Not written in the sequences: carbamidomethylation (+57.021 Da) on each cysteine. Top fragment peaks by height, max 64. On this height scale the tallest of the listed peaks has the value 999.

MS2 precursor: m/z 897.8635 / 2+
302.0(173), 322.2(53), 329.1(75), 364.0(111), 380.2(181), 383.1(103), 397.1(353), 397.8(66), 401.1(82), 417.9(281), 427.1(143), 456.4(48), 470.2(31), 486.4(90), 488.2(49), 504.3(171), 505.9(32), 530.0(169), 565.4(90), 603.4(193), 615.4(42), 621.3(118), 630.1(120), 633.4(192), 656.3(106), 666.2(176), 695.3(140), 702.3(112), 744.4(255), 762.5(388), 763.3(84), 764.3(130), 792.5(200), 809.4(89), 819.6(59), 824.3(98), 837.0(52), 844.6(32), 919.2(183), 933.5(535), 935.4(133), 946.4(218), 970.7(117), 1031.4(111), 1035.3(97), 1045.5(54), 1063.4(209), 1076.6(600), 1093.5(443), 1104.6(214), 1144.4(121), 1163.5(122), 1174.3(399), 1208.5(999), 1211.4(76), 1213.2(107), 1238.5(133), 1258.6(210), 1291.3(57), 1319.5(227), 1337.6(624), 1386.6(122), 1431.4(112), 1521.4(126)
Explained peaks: 504.3 is y4+; 633.4 is y5+; 933.5 is y8+; 1093.5 is y9+; 1208.5 is y10+; 1337.6 is y11+; 329.1 is b4+; 702.3 is b7+; 919.2 is b9+; 1291.3 is b12+; 615.4 is y5-H2O+; 744.4 is y6-H2O+; 1319.5 is y11-H2O+; 1144.4 is b11-H2O+; 762.5 is y6+ or y13++
Suggested sequence: VGDGEEDCGNEEETVR
Est. probability: 99%
Alternative assignments: n/a
Mods: only the fixed ones
Elemental formula: C68H107N21O34S
Theoretical neutral mass: 1793.7010 Da
Matched intensity: 39%
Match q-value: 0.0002
Protein: RuvB-like helicase (CGC20_21255, A0A504XDE5)
Protein positions: 468-483
Organism: Leishmania donovani
Measured neutral mass: 1793.712 Da
Order taken from the database: V1-G4, N10-E11, E13-R16

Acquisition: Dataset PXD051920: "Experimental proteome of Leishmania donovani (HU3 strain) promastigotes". The sample material stems from Leishmania donovani. Sample details: strain: HU3; material: promastigote cells; time: mid-logarithmic growth phase; medium: RPMI with 10% fetal bovine serum and hemin. The proteins underwent trypsin digestion. The peptides were measured on LTQ Orbitrap Velos. Low-resolution MS/MS; allow 0.5 m/z on fragment masses.